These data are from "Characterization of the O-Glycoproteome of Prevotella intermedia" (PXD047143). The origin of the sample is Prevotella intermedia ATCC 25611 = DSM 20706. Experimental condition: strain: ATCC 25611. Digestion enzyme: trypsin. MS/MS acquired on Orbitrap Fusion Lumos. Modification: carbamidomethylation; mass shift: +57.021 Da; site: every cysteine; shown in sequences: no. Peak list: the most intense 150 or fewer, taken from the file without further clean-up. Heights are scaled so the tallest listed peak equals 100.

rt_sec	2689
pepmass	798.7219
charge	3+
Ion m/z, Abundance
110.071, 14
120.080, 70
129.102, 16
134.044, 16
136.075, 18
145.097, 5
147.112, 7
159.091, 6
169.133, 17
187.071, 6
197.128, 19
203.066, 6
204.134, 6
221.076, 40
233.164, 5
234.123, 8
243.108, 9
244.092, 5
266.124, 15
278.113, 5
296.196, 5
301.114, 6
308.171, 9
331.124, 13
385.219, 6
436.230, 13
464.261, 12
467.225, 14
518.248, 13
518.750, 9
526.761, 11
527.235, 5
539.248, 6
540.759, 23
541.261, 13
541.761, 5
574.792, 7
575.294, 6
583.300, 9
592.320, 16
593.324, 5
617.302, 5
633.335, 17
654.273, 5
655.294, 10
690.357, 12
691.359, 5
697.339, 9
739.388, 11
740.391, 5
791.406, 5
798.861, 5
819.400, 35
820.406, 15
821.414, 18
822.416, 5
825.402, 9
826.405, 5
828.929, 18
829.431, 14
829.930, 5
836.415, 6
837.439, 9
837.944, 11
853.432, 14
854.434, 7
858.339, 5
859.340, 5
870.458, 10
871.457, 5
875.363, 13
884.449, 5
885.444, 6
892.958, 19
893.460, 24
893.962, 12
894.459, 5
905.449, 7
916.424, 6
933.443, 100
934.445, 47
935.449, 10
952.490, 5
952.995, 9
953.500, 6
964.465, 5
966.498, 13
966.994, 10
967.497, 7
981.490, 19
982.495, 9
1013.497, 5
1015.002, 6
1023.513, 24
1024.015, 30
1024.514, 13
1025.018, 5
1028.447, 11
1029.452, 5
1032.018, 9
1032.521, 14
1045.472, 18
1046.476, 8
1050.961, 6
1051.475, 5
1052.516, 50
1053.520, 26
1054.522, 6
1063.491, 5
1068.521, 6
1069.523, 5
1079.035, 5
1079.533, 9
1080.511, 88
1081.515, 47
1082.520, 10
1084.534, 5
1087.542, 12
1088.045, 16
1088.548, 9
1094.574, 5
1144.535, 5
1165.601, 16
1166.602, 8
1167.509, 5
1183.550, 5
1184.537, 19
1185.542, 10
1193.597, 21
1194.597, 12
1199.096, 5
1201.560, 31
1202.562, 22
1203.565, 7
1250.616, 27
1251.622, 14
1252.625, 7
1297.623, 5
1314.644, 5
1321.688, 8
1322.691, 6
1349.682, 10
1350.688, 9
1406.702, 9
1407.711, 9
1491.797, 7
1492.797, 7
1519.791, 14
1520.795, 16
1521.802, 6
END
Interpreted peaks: 110.071 imm. H, 120.080 imm. F, 134.044 y1, 187.071 int(GE), 203.066 y2-H2O, 221.076 y2, 243.108 int(NQ), 244.092 int(EN), 266.124 int(HQ), 301.114 int(GEN), 308.171 int(GIH), 331.124 y3-H2O, 385.219 b3, 436.230 int(GIHQ), 467.225 b8++, 527.235 int(HQFN), 540.759 b9++, 541.261 b9++ iso1, 541.761 b9++ iso2, 617.302 b11-NH3++, 633.335 b5, 690.357 b6, 691.359 b6 iso1, 791.406 a7, 819.400 b7, 820.406 b7 iso1, 828.929 b15++, 829.431 b15++ iso1, 829.930 b15++ iso2, 858.339 y7-NH3, 859.340 y7-NH3 iso1, 875.363 y7, 884.449 b16-NH3++, 892.958 b16++, 893.460 b16++ iso1, 893.962 b16++ iso2, 894.459 b16++ iso3, 905.449 a8, 916.424 b8-NH3, 933.443 b8, 934.445 b8 iso1, 935.449 b8 iso2, 966.498 b17++, 966.994 b17++ iso1, 967.497 b17++ iso2, 1015.002 b18-NH3++, 1023.513 b18++, 1024.015 b18++ iso1, 1024.514 b18++ iso2, 1025.018 b18++ iso3, 1028.447 y9-NH3, 1029.452 y9-NH3 iso1, 1045.472 y9, 1046.476 y9 iso1, 1052.516 a9, 1053.520 a9 iso1, 1054.522 a9 iso2, 1063.491 b9-NH3, 1079.035 b19-NH3++, 1079.533 b19-NH3++ iso1, 1080.511 b9, 1081.515 b9 iso1, 1082.520 b9 iso2, 1087.542 b19++, 1088.045 b19++ iso1, 1088.548 b19++ iso2, 1144.535 y10, 1165.601 a10, 1166.602 a10 iso1, 1183.550 y11-H2O, 1184.537 y11-NH3, 1185.542 y11-NH3 iso1, 1193.597 b10, 1194.597 b10 iso1, 1201.560 y11, 1202.562 y11 iso1, 1203.565 y11 iso2, 1250.616 b11, 1251.622 b11 iso1, 1252.625 b11 iso2, 1297.623 y12-NH3, 1314.644 y12, 1321.688 a12, 1322.691 a12 iso1, 1349.682 b12, 1350.688 b12 iso1, 1406.702 b13, 1407.711 b13 iso1, 1491.797 a14, 1492.797 a14 iso1, 1519.791 b14, 1520.795 b14 iso1, 1521.802 b14 iso2
Peptide call: LRDTFGENFIGVGIHQFNQSD
Confidence: secure
Molecular formula: C106H156N30O34
Theoretical neutral mass: 2393.1400 Da
Bond coverage: 17 of 20